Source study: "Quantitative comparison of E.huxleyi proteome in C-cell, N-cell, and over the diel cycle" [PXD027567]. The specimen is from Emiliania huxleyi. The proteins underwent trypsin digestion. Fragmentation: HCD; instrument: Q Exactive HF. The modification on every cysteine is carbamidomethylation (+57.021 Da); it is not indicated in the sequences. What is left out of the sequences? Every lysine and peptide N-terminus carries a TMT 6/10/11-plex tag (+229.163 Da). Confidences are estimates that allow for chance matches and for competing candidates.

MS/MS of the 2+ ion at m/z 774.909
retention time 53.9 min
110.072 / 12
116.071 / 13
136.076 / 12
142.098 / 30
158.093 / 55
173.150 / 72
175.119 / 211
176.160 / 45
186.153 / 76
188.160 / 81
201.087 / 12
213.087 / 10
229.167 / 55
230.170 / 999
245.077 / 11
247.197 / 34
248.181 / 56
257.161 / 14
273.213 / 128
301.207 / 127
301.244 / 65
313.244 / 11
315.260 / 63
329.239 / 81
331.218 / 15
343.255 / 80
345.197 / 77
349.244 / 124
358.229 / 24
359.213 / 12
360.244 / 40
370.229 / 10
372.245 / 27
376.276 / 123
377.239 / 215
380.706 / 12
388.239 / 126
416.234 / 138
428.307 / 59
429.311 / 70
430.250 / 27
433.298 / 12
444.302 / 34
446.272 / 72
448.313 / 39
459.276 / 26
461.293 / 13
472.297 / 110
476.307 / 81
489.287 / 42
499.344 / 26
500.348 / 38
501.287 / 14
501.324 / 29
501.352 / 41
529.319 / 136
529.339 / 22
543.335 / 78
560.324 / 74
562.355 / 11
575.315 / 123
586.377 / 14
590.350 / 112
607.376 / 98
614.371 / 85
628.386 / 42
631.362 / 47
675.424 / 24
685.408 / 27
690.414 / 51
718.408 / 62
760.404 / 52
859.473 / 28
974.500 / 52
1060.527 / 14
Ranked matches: {"ASTAAEVDETAVR": "very strong"}
Mods: only the fixed ones
Elemental formula: C61[13C]4H110N17[15N]O25
Calculated mass: 1547.7994 Da
Explained intensity: 43%
Bond coverage: 10 of 12
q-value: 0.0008
Neutral mass: 1547.803 Da
Interpreted peaks:
158.093	y1-NH3
175.119	y1
230.170	intact tag
257.161	y2-NH3
273.213	a1
301.207	b1
360.244	a2
370.229	b2-H2O
388.239	b2
446.272	y4
461.293	a3
489.287	b3
560.324	b4
575.315	y5
631.362	b5
760.404	b6
859.473	b7
974.500	b8
1060.527	y10